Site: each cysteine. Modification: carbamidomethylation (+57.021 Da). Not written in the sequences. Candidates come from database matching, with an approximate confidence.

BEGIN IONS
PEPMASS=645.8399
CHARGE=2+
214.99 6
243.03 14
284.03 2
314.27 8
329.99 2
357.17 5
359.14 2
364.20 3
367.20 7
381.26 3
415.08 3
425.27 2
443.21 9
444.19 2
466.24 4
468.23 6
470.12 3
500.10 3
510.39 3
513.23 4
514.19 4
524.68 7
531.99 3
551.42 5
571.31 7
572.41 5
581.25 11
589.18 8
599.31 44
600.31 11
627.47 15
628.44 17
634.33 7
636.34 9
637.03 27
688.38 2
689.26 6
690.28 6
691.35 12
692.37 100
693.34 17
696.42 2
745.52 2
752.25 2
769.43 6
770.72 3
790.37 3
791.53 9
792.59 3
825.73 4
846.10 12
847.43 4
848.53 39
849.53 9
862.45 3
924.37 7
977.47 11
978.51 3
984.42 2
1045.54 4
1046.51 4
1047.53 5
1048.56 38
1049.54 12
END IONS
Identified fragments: 243.03 b2, 314.27 b3, 367.20 y3, 443.21 b4, 444.19 b4 isotope, 466.24 y4, 571.31 a6, 581.25 b6-H2O, 599.31 b6, 600.31 b6 isotope, 637.03 parent-H2O 2+, 692.37 y6, 693.34 y6 isotope, 696.42 b7, 791.53 y7, 792.59 y7 isotope, 848.53 y8, 849.53 y8 isotope, 924.37 b9, 977.47 y9, 978.51 y9 isotope, 1048.56 y10, 1049.54 y10 isotope
Potential peptides:
1. LEAEGVPEVSEK(+4) (confidence 0.99)
Mods: a SILAC label on K12 | Theoretical neutral mass: 1289.6653 Da | Error: -0.0 ppm | Intensity explained: 66% | Bonds covered: 8 of 11 | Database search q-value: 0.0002 | Source protein: Glutaredoxin-3 (GLRX3, O76003)

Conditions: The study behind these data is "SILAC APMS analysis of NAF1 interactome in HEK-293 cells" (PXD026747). The origin of the sample is Homo sapiens. Conditions of this sample: strain: Flp-In T-REx 293; material: cells; time: 3 h induction. Enzymatic digestion was performed using trypsin. The mass spectrometer was LTQ Orbitrap Elite. MS2 resolution: low (0.5 m/z tolerance).